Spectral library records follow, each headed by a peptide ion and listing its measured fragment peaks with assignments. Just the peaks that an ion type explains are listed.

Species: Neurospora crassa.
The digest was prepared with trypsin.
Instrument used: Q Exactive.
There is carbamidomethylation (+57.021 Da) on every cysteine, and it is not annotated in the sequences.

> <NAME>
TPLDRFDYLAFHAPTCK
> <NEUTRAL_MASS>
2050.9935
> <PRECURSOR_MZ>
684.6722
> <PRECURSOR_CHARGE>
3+
          MZ    Intensity   assignment
     110.072          100        imm H
     120.081           67        imm F
     129.103           30       y1-H2O
     130.086           20       y1-NH3
     133.044           13   imm C(cam)
     136.076           34        imm Y
     147.113           23           y1
     171.113           23           a2
     181.097            7       b2-H2O
     199.108           18           b2
     209.104           22      int. HA
     257.140            7   int. FH-CO
     285.136           15      int. FH
     289.133            9       y2-H2O
     307.144           39           y2
     341.128           10 int. PTC-H2O
     356.172           13     int. AFH
     357.175           19         y6++
     359.140           11     int. PTC
     408.191           15           y3
     423.210            8         b7++
     427.211            7    int. AFHA
     487.235           16       y4-H2O
     505.245           70           y4
     558.269            8       y5-H2O
     576.282           40           y5
     713.340           15           y6
     744.366           10  int. PLDRFD
     845.416           24           b7
     860.406            5           y7
     931.443            8           y8
    1008.479           23           b8
    1192.599           15          b10
    1339.670           17          b11
$$$$
How sure: very high

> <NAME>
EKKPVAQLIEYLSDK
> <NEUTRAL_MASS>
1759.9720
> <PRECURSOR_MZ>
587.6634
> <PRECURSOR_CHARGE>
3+
          MZ    Intensity   assignment
     101.072           13        imm Q
     102.056           14           a1
     129.103          100       y1-H2O
     130.087           25       y1-NH3
     136.076           50        imm Y
     147.113           41           y1
     240.135           14       b2-H2O
     262.140           17           y2
     268.167            9     int. PVA
     349.172           39           y3
     368.230           10       b3-H2O
     406.200            9     int. IEY
     462.256           19           y4
     625.317           26           y5
     736.348           10       y6-H2O
     754.364           39           y6
     867.444           25           y7
     980.536           10           y8
$$$$
How sure: very high